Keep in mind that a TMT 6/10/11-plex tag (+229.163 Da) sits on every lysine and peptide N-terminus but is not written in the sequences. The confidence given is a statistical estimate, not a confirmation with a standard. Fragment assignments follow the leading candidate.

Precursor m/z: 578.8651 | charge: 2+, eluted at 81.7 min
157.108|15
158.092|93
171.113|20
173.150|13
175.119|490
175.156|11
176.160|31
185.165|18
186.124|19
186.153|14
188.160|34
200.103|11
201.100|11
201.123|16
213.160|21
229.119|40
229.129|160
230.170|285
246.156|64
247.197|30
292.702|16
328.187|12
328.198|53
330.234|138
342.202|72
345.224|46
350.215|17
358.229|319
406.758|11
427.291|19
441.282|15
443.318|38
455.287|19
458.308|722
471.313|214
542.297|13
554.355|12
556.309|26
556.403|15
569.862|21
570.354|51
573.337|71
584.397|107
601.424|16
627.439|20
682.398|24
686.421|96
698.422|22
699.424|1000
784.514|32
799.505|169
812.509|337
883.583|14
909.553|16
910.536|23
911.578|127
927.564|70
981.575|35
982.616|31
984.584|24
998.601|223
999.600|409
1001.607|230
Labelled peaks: 699.424 = b4 | 458.308 = y4 | 175.119 = y1 | 812.509 = b5 | 358.229 = b1 | 230.170 = tag ion | 471.313 = b2 | 799.505 = y7 | 229.129 = y2-NH3 | 330.234 = a1 | 911.578 = b6 | 584.397 = b3 | 686.421 = y6 | 158.092 = y1-NH3 | 342.202 = internal LLD | 573.337 = y5 | 246.156 = y2 | 328.198 = y3-NH3 | 570.354 = p-NH3++ | 345.224 = y3 | 229.119 = internal LD | 443.318 = a2 | 784.514 = a5 | 982.616 = b7 | 556.309 = y5-NH3 | 682.398 = b4-NH3 | 213.160 = internal IV | 569.862 = p-H2O++ | 171.113 = internal VA | 455.287 = internal LLDI | 185.165 = internal IV-CO | 201.123 = internal LD-CO | 441.282 = y4-NH3 | 157.108 = y1-H2O | 556.403 = a3 | 883.583 = a6 | 328.187 = internal DIV
Putative peptide: QLLDIVAR - confident, 99%
Mods: only the fixed ones
Share of listed intensity explained: 79%
Taxon: Drosophila melanogaster
Order not shown by the fragments: none

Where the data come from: The biological material was derived from Drosophila melanogaster. The sample: run type: fraction series; strain: w1118; material: thorax (skeletal muscle), male; mixed conditions: age 1 week and 8 weeks; fraction: 5. The protease here was trypsin. Spectra were recorded on Orbitrap Fusion using HCD fragmentation.